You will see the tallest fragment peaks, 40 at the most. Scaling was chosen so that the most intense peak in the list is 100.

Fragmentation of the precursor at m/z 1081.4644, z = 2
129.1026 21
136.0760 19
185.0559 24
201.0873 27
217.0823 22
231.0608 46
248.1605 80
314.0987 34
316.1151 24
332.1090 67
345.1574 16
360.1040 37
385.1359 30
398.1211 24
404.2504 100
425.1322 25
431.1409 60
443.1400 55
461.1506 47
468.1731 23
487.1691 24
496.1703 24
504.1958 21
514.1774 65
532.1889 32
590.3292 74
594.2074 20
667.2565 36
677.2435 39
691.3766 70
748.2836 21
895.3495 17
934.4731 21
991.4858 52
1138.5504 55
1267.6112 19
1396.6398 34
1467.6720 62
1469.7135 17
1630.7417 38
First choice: TN(deam)DEAYAEEFGNETWGVTK
ID confidence: near certain
Calculated monoisotopic mass: 2160.9124 Da
Error: +0.9 ppm
Protein: Calreticulin (CALR, P27797)
Protein positions: 333-351
Observed mass: 2160.914 Da
Fragment annotation: 404.2504 y4, 248.1605 y2, 590.3292 y5, 691.3766 y6, 332.1090 b3, 514.1774 b5-H2O, 1467.6720 y13, 431.1409 int. N(deam)DEA, 443.1400 b4-H2O, 1138.5504 y10, 991.4858 y9, 461.1506 b4, 231.0608 int. N(deam)D, 677.2435 b6-H2O, 1630.7417 y14, 360.1040 int. N(deam)DE, 314.0987 b3-H2O, 1396.6398 y12, 532.1889 b5, 201.0873 int. EA, 316.1151 int. DEA, 217.0823 b2, 504.1958 a5, 748.2836 b7-H2O, 129.1026 y1-H2O, 136.0760 immonium Y, 345.1574 int. TWG

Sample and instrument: This sample is of Homo sapiens origin. How were the ions fragmented? By HCD.